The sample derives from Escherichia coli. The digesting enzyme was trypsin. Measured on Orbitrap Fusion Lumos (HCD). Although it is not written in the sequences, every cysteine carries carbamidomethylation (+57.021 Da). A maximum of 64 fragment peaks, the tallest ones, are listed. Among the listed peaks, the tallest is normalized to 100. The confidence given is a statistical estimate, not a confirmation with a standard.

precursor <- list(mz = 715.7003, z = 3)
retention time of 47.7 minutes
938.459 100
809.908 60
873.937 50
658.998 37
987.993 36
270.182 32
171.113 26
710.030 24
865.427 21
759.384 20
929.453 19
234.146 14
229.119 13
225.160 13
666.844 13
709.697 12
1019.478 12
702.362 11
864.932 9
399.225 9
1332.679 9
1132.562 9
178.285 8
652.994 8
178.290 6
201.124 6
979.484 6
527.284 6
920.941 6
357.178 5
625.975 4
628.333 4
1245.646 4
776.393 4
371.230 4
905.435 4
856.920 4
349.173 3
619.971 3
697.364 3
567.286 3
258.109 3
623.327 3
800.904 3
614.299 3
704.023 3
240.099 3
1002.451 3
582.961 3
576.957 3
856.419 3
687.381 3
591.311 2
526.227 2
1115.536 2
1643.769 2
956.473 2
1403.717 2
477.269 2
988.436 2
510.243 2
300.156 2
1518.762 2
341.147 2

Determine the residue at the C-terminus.
Lysine, symbol K.

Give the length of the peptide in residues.
The peptide is 20 residues long.

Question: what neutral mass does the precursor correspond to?
M = (m/z − 1.00728) × 3 = 2144.079 Da.

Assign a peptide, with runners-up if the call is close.
GLVEQTNASLLNENANKDSK (almost certain, 99%)

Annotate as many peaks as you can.
mz,ion
171.11,b2
201.12,internal SL
229.12,internal VE
234.15,y2
240.10,internal EQ-H2O
258.11,internal EQ
270.18,b3
349.17,y3
357.18,internal VEQ
371.23,a4
399.23,b4
477.27,y4
510.24,y9++
527.28,b5
591.31,y5
623.33,y11++
625.98,y17+++
628.33,b6
659.00,y18+++
666.84,y12++
702.36,y13++
709.70,p-H2O+++
710.03,p-NH3+++
759.38,y14++
776.39,y7
800.90,y15-H2O++
809.91,y15++
864.93,y16-H2O++
865.43,y16-NH3++
873.94,y16++
905.44,y8
929.45,y17-H2O++
938.46,y17++
956.47,b18++
979.48,y18-NH3++
987.99,y18++
1002.45,y9-NH3
1019.48,y9
1115.54,y10-NH3
1132.56,y10
1245.65,y11
1332.68,y12
1403.72,y13